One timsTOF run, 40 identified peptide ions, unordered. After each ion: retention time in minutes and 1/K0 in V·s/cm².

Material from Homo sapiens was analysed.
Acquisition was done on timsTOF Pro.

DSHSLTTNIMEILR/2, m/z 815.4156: 79.9 min, 1/K0 1.065
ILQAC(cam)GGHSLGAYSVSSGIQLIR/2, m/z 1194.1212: 67.6 min, 1/K0 1.331
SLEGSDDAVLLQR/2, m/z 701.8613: 50.4 min, 1/K0 0.985
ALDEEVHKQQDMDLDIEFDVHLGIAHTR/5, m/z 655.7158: 68.9 min, 1/K0 0.902
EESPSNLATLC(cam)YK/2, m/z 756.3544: 49.1 min, 1/K0 1.026
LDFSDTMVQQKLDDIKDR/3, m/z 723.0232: 63.3 min, 1/K0 0.911
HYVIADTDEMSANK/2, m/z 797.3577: 35.2 min, 1/K0 1.025
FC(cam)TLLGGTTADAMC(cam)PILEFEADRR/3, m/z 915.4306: 90.5 min, 1/K0 1.099
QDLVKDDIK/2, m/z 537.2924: 27.1 min, 1/K0 0.902
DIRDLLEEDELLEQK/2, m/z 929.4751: 81.7 min, 1/K0 1.137
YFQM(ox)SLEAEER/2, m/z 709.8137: 39.9 min, 1/K0 0.981
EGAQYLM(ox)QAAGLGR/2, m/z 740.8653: 49.5 min, 1/K0 1.011
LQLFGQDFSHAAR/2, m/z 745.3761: 57.2 min, 1/K0 1.065
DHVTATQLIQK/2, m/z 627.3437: 32.8 min, 1/K0 0.932
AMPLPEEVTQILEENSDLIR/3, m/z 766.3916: 105.9 min, 1/K0 0.980
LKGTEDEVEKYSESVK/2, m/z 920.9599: 35.2 min, 1/K0 1.094
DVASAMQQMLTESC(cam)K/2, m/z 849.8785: 76.9 min, 1/K0 1.070
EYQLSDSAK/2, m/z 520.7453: 24.9 min, 1/K0 0.885
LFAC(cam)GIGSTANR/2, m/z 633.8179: 41.7 min, 1/K0 0.935
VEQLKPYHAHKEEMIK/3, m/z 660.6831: 22.7 min, 1/K0 0.977
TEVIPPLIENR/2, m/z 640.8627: 60.7 min, 1/K0 0.939
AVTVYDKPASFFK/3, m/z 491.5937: 52.3 min, 1/K0 0.827
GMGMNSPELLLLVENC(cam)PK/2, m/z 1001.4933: 87.7 min, 1/K0 1.194
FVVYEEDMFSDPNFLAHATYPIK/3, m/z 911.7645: 92.1 min, 1/K0 1.046
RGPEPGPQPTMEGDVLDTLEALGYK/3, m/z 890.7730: 92.5 min, 1/K0 0.980
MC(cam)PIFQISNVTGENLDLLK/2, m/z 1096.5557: 96.1 min, 1/K0 1.249
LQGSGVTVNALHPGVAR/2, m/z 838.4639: 41.6 min, 1/K0 1.173
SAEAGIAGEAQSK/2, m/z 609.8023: 22.6 min, 1/K0 0.892
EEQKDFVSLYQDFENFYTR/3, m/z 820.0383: 91.5 min, 1/K0 0.967
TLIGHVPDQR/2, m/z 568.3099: 30.1 min, 1/K0 0.937
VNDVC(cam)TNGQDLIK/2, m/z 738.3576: 40.7 min, 1/K0 1.022
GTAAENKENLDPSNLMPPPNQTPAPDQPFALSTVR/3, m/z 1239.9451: 75.4 min, 1/K0 1.128
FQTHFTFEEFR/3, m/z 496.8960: 60.3 min, 1/K0 0.802
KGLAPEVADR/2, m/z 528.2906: 23.7 min, 1/K0 0.883
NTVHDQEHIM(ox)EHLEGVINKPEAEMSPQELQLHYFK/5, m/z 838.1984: 64.7 min, 1/K0 1.061
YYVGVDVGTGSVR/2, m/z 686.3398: 50.6 min, 1/K0 0.970
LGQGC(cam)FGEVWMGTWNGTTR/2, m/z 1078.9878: 79.2 min, 1/K0 1.209
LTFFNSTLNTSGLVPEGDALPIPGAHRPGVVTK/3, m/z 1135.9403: 85.8 min, 1/K0 1.199
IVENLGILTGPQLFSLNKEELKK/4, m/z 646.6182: 78.7 min, 1/K0 0.920
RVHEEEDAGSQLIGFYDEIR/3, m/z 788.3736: 66.4 min, 1/K0 0.939